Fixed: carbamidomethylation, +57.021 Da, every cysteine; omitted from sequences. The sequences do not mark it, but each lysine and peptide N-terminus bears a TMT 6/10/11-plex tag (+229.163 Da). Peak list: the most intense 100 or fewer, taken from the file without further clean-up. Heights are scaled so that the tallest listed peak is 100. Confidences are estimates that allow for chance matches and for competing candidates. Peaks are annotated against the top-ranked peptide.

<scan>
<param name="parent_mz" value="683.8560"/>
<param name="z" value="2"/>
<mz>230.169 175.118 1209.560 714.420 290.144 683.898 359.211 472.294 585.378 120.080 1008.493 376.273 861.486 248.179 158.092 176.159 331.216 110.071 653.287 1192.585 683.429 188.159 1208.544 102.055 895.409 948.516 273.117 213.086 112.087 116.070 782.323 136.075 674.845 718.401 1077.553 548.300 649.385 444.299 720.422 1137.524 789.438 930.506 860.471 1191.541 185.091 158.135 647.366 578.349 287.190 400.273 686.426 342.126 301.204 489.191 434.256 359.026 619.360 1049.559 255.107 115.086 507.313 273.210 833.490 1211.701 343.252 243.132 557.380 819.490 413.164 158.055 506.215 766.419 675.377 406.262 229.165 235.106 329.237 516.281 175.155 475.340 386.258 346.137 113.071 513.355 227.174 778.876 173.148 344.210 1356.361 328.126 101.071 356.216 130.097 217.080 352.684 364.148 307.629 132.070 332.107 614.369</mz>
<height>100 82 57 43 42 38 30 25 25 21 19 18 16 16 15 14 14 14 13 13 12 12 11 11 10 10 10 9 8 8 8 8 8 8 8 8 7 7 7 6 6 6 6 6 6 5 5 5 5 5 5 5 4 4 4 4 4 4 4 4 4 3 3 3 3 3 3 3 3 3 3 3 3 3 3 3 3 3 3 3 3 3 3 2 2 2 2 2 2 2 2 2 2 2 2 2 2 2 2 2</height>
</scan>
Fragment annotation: y(1) at 175.118; y(2) at 290.144; y(4) at 506.215; y(5) at 653.287; y(6) at 782.323; y(7) at 895.409; y(8) at 1008.493; b(1) at 359.211; b(2) at 472.294; b(3) at 585.378; b(4) at 714.420; b(5) at 861.486; b(6) at 948.516; b(7) at 1077.553; b(8) at 1192.585; y(1)-NH3 at 158.092; y(2)-NH3 at 273.117; y(4)-NH3 at 489.191; b(6)-H2O at 930.506; a(1) at 331.216; a(2) at 444.299; a(3) at 557.380; a(4) at 686.426; a(5) at 833.490; a(7) at 1049.559; precursor-H2O^2+ at 674.845; int SE at 217.080; int LL at 227.174; int FS at 235.106; int LE at 243.132; int SED at 332.107; int EFS-H2O at 346.137; int LLE at 356.216; int EFS at 364.148; immonium E at 102.055; immonium R-NH3 at 112.087; immonium F at 120.080; whole tag at 230.169
First choice: ELLEFSEDR (confidence 99%)
Modified residues: only the fixed ones
Molecular formula: C57[13C]4H96N13[15N]O21
Calculated mass: 1365.6979 Da
Error: -0.3 ppm
Cleavages seen: 8 of 8
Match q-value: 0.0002
Protein: Ion transport domain-containing protein (NEMVEDRAFT_v1g232965, A7SB72)
Measured neutral mass: 1365.697 Da
Stretches of unproven order: none

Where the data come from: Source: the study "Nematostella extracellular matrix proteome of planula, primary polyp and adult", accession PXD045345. This one is from Nematostella vectensis. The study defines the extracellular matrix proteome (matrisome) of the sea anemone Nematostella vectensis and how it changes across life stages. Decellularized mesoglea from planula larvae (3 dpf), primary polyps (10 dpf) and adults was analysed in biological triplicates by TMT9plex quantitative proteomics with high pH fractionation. Sample conditions: material: decellularized mesoglea (extracellular matrix). The protein sample was treated with trypsin for digestion. Measured on Q Exactive.